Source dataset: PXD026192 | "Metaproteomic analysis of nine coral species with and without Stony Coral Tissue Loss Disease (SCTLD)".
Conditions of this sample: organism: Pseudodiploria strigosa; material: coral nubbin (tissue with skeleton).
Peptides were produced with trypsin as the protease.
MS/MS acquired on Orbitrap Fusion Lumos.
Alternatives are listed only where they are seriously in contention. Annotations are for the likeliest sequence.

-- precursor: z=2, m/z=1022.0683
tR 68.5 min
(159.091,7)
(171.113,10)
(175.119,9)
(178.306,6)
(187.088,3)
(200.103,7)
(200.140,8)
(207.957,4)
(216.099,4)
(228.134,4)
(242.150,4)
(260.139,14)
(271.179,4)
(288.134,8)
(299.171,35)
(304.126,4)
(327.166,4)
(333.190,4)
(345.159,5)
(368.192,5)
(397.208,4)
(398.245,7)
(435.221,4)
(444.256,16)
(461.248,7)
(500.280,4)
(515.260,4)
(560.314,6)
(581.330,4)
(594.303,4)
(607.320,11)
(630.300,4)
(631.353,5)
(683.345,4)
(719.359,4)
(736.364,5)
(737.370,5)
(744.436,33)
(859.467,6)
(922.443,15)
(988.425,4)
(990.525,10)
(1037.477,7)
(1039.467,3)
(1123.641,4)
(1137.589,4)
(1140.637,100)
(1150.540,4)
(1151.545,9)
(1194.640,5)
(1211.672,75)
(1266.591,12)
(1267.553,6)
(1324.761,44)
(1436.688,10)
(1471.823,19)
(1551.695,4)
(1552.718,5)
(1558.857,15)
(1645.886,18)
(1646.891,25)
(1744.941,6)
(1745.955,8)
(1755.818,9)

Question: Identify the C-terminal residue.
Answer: The residue is arginine (R).

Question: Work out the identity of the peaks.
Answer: y1 +R at 175.119, y3 +AS at 333.190, y5 +GA at 461.248, y6 +V at 560.314, y7 +A at 631.353, y8 +L at 744.436, y9 +D at 859.467, y12 +PLA at 1140.637, y13 +A at 1211.672, y14 +L at 1324.761, y15 +F at 1471.823, y16 +S at 1558.857, y17 +S at 1645.886, y18 +V at 1744.941, b2 +VA at 171.113, b3 +Q at 299.171, b4 +V at 398.245, y13-NH3 at 1194.640, a3 at 271.179, internal-AQ at 200.103, internal-QV-CO at 200.140, internal-QV at 228.134, internal-PLAD at 397.208, internal-SSFL at 435.221, internal-PLADLA at 581.330, y17 iso1 at 1646.891, y18 iso1 at 1745.955

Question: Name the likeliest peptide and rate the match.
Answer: VAQVSSFLAPLADLAVGAASR
Posterior probability: 99%

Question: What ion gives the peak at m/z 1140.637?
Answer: At m/z 1140.637: y12, corresponding to the last 12 residues (PLADLAVGAASR), charge 1+.

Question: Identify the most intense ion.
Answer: The identity of the m/z 1140.637 peak is y12: the last 12 residues (PLADLAVGAASR), charge 1+.